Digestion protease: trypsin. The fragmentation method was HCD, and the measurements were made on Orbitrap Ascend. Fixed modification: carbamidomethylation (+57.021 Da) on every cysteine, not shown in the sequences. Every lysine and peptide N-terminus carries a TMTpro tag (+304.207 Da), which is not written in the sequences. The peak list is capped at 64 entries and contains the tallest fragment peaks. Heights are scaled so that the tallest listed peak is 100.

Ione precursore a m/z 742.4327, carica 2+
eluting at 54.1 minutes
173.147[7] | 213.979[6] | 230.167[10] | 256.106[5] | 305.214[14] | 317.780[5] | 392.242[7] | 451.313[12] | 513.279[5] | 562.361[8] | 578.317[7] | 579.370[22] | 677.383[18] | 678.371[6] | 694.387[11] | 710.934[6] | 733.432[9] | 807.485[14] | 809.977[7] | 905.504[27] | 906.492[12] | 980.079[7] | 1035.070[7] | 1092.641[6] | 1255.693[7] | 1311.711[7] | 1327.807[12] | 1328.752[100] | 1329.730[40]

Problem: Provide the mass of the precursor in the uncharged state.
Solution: 1482.851 Da, found by subtracting 1.00728 from the m/z and multiplying the difference by 2.

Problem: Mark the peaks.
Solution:
m/z 392.242: b_1
m/z 451.313: y_1
m/z 578.317: b_2
m/z 579.370: y_2
m/z 677.383: b_3
m/z 694.387: y_3
m/z 733.432: p-H2O^2+
m/z 807.485: y_4
m/z 905.504: b_5

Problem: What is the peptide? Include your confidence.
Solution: SWVIDQK (99%)

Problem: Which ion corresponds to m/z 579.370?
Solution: m/z 579.370 = y_2; the last 2 residues (QK), charge 1+.

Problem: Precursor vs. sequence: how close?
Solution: The theoretical m/z is 742.4419, which gives an error of -12.3 ppm.